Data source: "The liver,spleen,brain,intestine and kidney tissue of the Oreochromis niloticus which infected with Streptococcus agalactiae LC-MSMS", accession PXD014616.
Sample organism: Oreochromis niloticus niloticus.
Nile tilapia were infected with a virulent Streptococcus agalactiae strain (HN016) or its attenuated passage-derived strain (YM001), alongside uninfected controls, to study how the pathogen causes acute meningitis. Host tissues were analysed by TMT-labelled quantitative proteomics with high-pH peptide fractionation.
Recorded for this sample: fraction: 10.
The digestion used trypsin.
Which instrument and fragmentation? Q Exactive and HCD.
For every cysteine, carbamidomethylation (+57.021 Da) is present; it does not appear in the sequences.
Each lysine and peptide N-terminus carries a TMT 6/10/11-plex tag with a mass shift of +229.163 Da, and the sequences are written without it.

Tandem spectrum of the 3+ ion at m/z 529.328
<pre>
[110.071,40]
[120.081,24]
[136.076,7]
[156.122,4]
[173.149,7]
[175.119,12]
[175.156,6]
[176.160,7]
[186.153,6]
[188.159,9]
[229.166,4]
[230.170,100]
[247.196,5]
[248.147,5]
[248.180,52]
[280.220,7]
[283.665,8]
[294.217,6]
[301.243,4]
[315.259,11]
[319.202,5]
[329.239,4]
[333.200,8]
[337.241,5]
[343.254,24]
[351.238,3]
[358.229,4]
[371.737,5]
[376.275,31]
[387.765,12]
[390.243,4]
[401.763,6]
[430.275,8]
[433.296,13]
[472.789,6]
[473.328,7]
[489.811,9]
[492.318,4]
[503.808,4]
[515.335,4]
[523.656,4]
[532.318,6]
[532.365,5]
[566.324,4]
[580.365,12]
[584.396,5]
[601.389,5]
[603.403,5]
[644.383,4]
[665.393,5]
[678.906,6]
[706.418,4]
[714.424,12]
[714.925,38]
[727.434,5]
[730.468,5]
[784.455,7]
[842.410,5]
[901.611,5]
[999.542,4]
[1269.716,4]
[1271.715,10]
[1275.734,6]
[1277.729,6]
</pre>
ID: KNTGFGFK, probability 0.99
Molecular formula: C66[13C]12H123N14[15N]3O17
Theoretical neutral mass: 1584.9596 Da
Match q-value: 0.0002
Observed mass: 1584.962 Da
Fragment annotation: y1 = 376.275, y3 = 580.365, y4 = 727.434, y5 = 784.455, y7 = 999.542, b1^2+ = 294.217, b2^2+ = 351.238, b3^2+ = 401.763, b4^2+ = 430.275, b5^2+ = 503.808, b6^2+ = 532.318, precursor-17^3+ = 523.656, imm(F) = 120.081, cleaved tag = 230.170